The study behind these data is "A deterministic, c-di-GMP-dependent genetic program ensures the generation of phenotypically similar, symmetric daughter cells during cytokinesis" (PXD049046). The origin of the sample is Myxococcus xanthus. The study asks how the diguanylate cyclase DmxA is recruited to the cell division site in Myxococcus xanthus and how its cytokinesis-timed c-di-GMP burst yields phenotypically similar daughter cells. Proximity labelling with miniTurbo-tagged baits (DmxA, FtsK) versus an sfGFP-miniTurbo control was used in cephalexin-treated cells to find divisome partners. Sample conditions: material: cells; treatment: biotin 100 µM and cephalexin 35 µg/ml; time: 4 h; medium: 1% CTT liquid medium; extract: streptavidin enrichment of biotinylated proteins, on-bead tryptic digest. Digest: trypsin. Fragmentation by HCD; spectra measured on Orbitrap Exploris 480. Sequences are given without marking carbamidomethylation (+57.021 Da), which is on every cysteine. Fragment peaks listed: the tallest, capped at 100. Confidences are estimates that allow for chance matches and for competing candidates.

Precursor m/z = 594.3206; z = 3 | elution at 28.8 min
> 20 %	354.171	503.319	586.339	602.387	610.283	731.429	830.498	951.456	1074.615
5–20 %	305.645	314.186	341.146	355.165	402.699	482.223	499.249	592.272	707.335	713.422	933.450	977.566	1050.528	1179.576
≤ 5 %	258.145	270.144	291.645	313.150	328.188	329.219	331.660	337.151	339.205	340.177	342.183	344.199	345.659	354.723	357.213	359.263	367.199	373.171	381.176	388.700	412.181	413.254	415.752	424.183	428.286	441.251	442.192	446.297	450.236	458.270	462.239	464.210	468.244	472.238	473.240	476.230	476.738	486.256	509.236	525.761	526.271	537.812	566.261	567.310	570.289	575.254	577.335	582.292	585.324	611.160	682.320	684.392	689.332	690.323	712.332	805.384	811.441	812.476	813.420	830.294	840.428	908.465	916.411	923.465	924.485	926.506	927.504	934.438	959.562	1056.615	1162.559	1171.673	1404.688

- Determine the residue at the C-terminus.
  Lysine, written K.

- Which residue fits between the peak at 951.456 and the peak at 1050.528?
  Peak-to-peak difference 99.072; matches valine (V), residue mass 99.068.

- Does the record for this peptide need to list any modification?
  The answer is no.

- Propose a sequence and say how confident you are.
  TPAPDQPPFVEVGSIVK (prob. 90%) / PTAPDQPPFVEVGSIVK (prob. 5%)

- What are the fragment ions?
  359.263 y3, 446.297 y4, 503.319 y5, 602.387 y6, 731.429 y7, 830.498 y8, 415.752 y8(2+), 977.566 y9, 1074.615 y10, 537.812 y10(2+), 1171.673 y11, 586.339 y11(2+), 270.144 b3, 367.199 b4, 482.223 b5, 610.283 b6, 707.335 b7, 951.456 b9, 1050.528 b10, 1179.576 b11, 428.286 y4-18, 713.422 y7-18, 357.213 y7-18(2+), 959.562 y9-18, 1056.615 y10-18, 577.335 y11-18(2+), 464.210 b5-18, 592.272 b6-18, 689.332 b7-18, 933.450 b9-18, 934.438 b9-17, 1404.688 b14-18, 339.205 a4, 582.292 a6, 923.465 a9, 258.145 GSI internal, 328.188 VEV internal, 341.146 PDQ internal, 342.183 PPF internal, 344.199 PFV internal, 373.171 EVGS internal, 381.176 PAPD internal, 412.181 APDQ internal, 441.251 PPFV internal, 473.240 PFVE internal, 509.236 PAPDQ internal, 570.289 PPFVE internal, 682.320 PDQPPF internal

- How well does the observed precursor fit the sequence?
  Since the calculated m/z is 594.3208, the error works out to -0.4 ppm.

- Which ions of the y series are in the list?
  y3, y4, y5, y6, y7, y8, y9, y10 and y11.